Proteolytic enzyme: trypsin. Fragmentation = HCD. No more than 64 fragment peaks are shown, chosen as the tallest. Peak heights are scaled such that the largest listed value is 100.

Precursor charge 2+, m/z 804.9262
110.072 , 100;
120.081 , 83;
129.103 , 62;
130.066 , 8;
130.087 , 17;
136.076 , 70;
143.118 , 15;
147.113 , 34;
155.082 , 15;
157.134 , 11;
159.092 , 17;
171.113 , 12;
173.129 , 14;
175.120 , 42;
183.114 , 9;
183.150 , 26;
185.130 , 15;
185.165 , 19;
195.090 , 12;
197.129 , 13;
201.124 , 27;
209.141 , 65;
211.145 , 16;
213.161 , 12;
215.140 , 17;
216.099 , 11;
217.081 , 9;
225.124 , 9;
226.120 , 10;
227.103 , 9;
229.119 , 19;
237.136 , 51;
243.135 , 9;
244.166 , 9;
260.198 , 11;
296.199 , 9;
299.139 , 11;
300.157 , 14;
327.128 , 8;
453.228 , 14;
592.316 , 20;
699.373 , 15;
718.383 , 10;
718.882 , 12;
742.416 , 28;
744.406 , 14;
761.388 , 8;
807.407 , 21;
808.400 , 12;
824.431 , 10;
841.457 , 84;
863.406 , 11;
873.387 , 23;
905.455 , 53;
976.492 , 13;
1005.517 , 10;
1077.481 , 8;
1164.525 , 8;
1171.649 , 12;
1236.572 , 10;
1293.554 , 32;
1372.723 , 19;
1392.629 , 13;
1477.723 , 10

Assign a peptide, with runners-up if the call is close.
HVSNPNDVLMELIK 99%

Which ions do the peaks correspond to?
147.113	y1 +K
260.198	y2 +I
1171.649	y10
1372.723	y12 +SN
237.136	b2 +HV
863.406	b8
976.492	b9 +L
1236.572	b11 +ME
129.103	y1-H2O
130.087	y1-NH3
209.141	a2
299.139	internal SNP
110.072	imm(H)

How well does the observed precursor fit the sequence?
The calculated m/z is 804.9243, so the error is +2.3 ppm.

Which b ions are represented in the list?
b2, b8, b9 and b11.